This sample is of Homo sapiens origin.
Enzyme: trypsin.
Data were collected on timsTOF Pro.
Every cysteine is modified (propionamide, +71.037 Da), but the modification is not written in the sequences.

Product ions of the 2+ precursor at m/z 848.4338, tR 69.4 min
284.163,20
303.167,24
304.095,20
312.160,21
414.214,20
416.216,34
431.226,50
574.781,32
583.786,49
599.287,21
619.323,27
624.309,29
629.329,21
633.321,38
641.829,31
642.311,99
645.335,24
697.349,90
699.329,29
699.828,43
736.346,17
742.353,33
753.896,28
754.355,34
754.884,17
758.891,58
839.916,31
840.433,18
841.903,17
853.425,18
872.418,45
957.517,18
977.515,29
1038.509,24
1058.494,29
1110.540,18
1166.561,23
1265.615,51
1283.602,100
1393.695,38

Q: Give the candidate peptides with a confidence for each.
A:
  ECISIHVGQAGVQIGN: 99%

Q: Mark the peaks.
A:
mz,ion
697.349,b13^2
1265.615,b12
431.226,y4
583.786,b11^2
1393.695,b13
633.321,b12^2
754.355,b6
574.781,b11-18^2
839.916,prec-17^2
624.309,b12-18^2
753.896,b14^2
303.167,y3
1038.509,b9
1166.561,b11
599.287,b5-18
304.095,b2
853.425,b7
736.346,b6-18

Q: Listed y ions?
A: y3 and y4.

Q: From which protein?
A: Tubulin alpha-1A chain (TUBA1A, Q71U36), residues 3 to 18; the same sequence is also encoded elsewhere (other genes: 4).

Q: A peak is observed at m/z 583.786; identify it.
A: That peak, m/z 583.786, is b11^2: the first 11 residues (ECISIHVGQAG), charge 2+.

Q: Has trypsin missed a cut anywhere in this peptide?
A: There are none.